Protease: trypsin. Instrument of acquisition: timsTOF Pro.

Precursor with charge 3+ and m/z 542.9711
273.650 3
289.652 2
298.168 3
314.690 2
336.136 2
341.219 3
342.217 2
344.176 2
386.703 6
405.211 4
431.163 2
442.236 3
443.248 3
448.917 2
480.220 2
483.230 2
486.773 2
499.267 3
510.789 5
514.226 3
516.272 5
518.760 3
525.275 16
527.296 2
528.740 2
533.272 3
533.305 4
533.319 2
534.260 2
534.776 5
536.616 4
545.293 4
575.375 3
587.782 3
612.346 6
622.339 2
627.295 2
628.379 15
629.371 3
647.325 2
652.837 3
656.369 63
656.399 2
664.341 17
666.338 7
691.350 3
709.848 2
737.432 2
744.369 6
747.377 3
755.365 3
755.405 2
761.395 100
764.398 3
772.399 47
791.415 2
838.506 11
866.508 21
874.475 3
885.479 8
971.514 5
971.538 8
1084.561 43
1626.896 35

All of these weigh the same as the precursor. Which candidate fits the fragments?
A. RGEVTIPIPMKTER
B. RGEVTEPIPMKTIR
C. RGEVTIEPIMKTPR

Candidate A, RGEVTIPIPMKTER. b and y ions matched to peaks: 9 for A, 1 for B and 3 for C.

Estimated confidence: 99%
Labelled peaks: 405.211 y3 +TER, 533.305 y4 +K, 664.341 y5 +M, 761.395 y6 +P, 874.475 y7 +I, 971.538 y8 +P, 442.236 b4, 656.369 b6 +TI, 866.508 b8 +PI, 516.272 y4-NH3, 647.325 y5-NH3, 744.369 y6-NH3, 525.275 b5-H2O, 628.379 a6, 838.506 a8, 1626.896 precursor, 443.248 int EVTI